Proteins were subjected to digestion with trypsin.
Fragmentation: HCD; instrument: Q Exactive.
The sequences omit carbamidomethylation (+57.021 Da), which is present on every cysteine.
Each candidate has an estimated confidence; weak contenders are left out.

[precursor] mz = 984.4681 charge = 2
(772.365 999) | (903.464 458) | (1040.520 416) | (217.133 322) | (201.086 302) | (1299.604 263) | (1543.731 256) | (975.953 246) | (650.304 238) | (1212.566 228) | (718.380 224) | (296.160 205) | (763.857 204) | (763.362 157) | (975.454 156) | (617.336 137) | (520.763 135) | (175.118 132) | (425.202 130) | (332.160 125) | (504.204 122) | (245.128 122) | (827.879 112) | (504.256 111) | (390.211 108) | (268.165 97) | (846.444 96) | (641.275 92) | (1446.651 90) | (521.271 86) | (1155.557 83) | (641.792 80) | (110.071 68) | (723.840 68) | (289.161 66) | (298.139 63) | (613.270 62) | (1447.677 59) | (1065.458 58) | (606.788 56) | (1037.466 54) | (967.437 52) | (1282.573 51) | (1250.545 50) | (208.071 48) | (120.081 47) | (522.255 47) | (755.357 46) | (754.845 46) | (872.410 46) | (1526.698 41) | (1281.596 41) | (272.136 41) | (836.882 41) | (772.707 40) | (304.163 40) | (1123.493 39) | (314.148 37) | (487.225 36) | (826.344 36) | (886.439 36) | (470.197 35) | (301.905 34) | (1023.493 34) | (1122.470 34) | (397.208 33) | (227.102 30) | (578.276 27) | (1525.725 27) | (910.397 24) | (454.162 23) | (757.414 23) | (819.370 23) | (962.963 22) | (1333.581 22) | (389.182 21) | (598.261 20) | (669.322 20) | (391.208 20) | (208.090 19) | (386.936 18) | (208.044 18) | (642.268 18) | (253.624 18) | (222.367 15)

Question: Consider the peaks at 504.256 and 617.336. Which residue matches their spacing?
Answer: Observed difference: 113.080. Matching residue: leucine or isoleucine (L/I). Residue mass: 113.084.

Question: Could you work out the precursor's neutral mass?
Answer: Evaluating 2 × (m/z − 1.00728) gives 1966.922 Da.

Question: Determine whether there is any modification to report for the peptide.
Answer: Yes: cyclisation to pyroglutamate on the N-terminus.

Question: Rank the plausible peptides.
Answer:
  (-17.03)-QLAEPFSGDHGQTLNTNR (near certain, 99%)

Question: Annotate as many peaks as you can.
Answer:
mz,ion
175.12,y1
289.16,y2
390.21,y3
504.26,y4
617.34,y5
718.38,y6
846.44,y7
903.46,y8
1040.52,y9
520.76,y9^2
1155.56,y10
578.28,y10^2
1212.57,y11
606.79,y11^2
1299.60,y12
650.30,y12^2
1446.65,y13
723.84,y13^2
1543.73,y14
772.37,y14^2
836.88,y15^2
872.41,y16^2
296.16,b3
425.20,b4
522.26,b5
669.32,b6
1065.46,b10
1122.47,b11
1250.55,b12
272.14,y2-17
487.23,y4-17
886.44,y8-17
1023.49,y9-17
1281.60,y12-18
1282.57,y12-17
641.79,y12-17^2
1525.73,y14-18
1526.70,y14-17
763.36,y14-18^2
763.86,y14-17^2
827.88,y15-18^2
910.40,b9-18
1333.58,b13-18
268.17,a3
397.21,a4
1037.47,a10
975.45,prec-18^2
975.95,prec-17^2
201.09,int. AE
217.13,int. PF-28
227.10,int. EP
245.13,int. PF
298.14,int. AEP
314.15,int. PFS-18
332.16,int. PFS
389.18,int. PFSG
504.20,int. PFSGD
110.07,imm. H
120.08,imm. F

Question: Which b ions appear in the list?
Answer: b3, b4, b5, b6, b10, b11 and b12.